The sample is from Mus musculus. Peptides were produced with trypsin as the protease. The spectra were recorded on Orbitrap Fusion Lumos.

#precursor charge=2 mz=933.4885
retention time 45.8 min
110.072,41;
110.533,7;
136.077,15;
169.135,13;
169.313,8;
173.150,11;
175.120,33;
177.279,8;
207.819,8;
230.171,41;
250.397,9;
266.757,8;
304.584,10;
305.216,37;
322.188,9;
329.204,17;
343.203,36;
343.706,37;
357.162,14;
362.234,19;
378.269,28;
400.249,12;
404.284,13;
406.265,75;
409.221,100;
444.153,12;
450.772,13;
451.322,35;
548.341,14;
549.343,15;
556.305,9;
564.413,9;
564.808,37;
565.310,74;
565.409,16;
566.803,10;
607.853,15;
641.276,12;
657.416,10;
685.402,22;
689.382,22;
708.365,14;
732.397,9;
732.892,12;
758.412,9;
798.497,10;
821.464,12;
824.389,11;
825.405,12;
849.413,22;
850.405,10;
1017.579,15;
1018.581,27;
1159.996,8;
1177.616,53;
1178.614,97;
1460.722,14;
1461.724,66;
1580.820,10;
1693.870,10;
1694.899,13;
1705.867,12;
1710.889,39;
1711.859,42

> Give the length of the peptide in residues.
14 residues long.

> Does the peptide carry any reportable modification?
Yes. What should be reported: a TMTpro tag on the N-terminus and carbamidomethylation on C5.

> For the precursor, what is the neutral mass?
It comes to 1864.962 Da, via (m/z − 1.00728) × 2.

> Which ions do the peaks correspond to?
175.120 is y1; 305.216 is tag ion; 322.188 is y2; 357.162 is internal C[Carbamidomethyl]PV; 378.269 is a1; 406.265 is b1; 409.221 is y3; 444.153 is internal PADC[Carbamidomethyl]; 689.382 is b4; 708.365 is y6; 821.464 is y7; 849.413 is b5; 1017.579 is y9; 1177.616 is y10; 1460.722 is y13

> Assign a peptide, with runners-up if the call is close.
1. [TMTpro]-TPADC[Carbamidomethyl]PVIAIDSFR (highly likely)

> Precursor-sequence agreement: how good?
A theoretical m/z of 933.4912 puts the error at -2.9 ppm.

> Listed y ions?
y1, y2, y3, y6, y7, y9, y10 and y13.